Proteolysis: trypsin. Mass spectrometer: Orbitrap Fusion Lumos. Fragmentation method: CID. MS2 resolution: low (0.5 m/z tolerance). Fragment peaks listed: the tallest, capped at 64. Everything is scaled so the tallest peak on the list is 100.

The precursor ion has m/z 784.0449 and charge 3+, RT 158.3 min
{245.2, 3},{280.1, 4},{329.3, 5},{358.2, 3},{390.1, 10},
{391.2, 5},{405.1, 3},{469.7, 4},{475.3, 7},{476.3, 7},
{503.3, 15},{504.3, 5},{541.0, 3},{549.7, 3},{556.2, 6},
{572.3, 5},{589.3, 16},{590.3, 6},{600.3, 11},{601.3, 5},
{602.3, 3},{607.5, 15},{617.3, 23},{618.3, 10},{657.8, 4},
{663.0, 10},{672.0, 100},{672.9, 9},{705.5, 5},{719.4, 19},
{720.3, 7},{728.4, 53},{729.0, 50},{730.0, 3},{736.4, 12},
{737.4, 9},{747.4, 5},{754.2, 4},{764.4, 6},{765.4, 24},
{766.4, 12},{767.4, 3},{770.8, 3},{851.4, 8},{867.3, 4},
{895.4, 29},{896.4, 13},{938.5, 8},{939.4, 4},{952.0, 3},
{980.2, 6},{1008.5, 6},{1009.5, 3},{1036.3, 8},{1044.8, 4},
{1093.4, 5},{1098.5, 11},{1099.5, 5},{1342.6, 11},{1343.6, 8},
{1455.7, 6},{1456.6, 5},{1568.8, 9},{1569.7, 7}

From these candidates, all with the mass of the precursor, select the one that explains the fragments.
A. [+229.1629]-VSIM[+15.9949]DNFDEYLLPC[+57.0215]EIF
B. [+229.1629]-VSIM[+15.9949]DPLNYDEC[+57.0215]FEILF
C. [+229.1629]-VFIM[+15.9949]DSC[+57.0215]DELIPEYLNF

The answer is C, [+229.1629]-VFIM[+15.9949]DSC[+57.0215]DELIPEYLNF. Matched b and y ions by option: 1 for A, 1 for B and 14 for C.

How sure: 99%
Assigned peaks:
- b9^2+, 672.0
- b10^2+, 728.4
- y7, 895.4
- y6-NH3, 765.4
- b10-H2O^2+ or b4-NH3, 719.4
- b3, 589.3
- b8^2+, 607.5
- y7 isotope, 896.4
- b4, 736.4
- y6-NH3 isotope, 766.4
- b7, 1098.5
- b9, 1342.6
- b9-H2O^2+, 663.0
- b11, 1568.8
- b15^2+, 1036.3
- b9 isotope, 1343.6
- b6, 938.5
- b5, 851.4
- b2, 476.3
- b11 isotope, 1569.7
- b3 isotope, 590.3
- y8, 1008.5
- y6-H2O, 764.4
- b10, 1455.7
- y4, 556.2
- b1, 329.3
- b7 isotope, 1099.5
- b10 isotope, 1456.6
- b6 isotope, 939.4
- y2, 280.1
- y8 isotope, 1009.5